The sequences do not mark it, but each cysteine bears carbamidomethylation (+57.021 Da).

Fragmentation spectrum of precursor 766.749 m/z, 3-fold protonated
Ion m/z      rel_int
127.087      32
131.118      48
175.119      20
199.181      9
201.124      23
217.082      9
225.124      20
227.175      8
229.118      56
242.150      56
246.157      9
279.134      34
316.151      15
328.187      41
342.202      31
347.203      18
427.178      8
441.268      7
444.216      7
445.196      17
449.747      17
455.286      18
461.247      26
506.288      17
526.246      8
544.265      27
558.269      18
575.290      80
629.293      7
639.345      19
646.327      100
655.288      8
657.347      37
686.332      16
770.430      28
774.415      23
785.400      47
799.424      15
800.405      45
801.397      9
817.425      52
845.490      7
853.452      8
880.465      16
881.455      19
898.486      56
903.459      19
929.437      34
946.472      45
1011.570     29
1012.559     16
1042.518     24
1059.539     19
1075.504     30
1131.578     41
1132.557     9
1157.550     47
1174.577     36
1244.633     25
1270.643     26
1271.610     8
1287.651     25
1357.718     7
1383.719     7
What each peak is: 175.119 is y1+, 199.181 is int LI-CO, 201.124 is int EV-CO, 217.082 is int SE, 225.124 is b2-NH3+, 227.175 is int LI, 229.118 is int EV, 242.150 is b2+, 246.157 is y2+, 316.151 is int SEV, 328.187 is int VEV, 342.202 is int EVL, 347.203 is y3+, 441.268 is int VEVL, 444.216 is y4-NH3+, 445.196 is int SEVE, 455.286 is int EVLI, 461.247 is y4+, 558.269 is y5-NH3+, 575.290 is y5+, 629.293 is y6-NH3+, 646.327 is y6+, 686.332 is b6+, 785.400 is b7+, 799.424 is y7-H2O+, 800.405 is y7-NH3+, 817.425 is y7+, 880.465 is b8-H2O+, 881.455 is b8-NH3+, 898.486 is b8+, 929.437 is y8-NH3+, 946.472 is y8+, 1011.570 is b9+, 1042.518 is y9-NH3+, 1059.539 is y9+, 1157.550 is y10-NH3+, 1174.577 is y10+, 1270.643 is y11-NH3+, 1287.651 is y11+, 1383.719 is y12-NH3+
Candidate: LQSEVEVLIIDLEK(+43.01)ANNTAR - strong
Formula: C98H168N28O35; Share of listed intensity explained: 70%; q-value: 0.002; Taxon: Periplaneta americana; Measured neutral mass: 2297.225 Da; Residues whose order the peaks leave open: L1-Q2, S3-E6

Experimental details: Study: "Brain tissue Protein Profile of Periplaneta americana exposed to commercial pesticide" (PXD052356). The sample comes from Periplaneta americana. Sample conditions: material: brain tissue; treatment: commercial pesticide (Laxman Rekha). Protease: trypsin. Data were collected with HCD fragmentation on Q Exactive.